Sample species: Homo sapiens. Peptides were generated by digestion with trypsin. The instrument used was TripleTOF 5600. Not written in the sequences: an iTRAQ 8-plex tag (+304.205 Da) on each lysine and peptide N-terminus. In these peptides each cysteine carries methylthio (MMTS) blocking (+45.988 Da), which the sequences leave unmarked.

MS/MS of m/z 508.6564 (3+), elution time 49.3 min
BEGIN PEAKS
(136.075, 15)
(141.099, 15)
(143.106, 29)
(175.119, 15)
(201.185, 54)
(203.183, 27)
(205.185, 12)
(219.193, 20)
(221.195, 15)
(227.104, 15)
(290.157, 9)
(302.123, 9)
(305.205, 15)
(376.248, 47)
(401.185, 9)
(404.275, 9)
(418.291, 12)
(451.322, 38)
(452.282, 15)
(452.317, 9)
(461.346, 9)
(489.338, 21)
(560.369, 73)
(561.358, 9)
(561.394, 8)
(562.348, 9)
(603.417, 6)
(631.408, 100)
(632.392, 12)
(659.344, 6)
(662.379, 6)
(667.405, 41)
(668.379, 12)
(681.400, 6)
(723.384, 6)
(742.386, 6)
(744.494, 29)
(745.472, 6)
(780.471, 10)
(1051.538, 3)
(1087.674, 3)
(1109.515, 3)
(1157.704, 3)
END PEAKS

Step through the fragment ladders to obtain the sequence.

The precursor is at m/z 508.6564, its charge is 3+, and its neutral mass is 1522.947 Da.

y ions in order from the C-terminus, measured from water plus a proton (19.018):
y1 451.322: +432.304 = K(+304.21)
y3 667.405: +216.083 = maybe D + T, or E + S; order not shown
y4 780.471: +113.066 = L/I
Beyond the last y ion, up to the whole peptide (MH+): 743.48 = a gap of unknown composition

The b series is read from the N-terminus and starts from a proton (1.007):
b1 376.248: +375.241 = A with the terminal +304.21
b2 489.338: +113.090 = L/I
b3 560.369: +71.031 = A
b4 631.408: +71.039 = A
b5 744.494: +113.086 = L/I

So far the sequence reads ALAALL(216.083 Da)K, with masses in place of the unread parts. L stands for leucine or isoleucine, which have the same mass.

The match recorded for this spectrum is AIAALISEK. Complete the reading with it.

216.083: SE, 216.075 by calculation
Total: 1522.954 Da calculated, 1522.947 Da from the precursor.

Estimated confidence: 99%
Marked peaks: 376.248 (b1) | 451.322 (y1) | 461.346 (a2) | 489.338 (b2) | 560.369 (b3) | 562.348 (y2-18) | 603.417 (a4) | 631.408 (b4) | 667.405 (y3) | 744.494 (b5) | 780.471 (y4)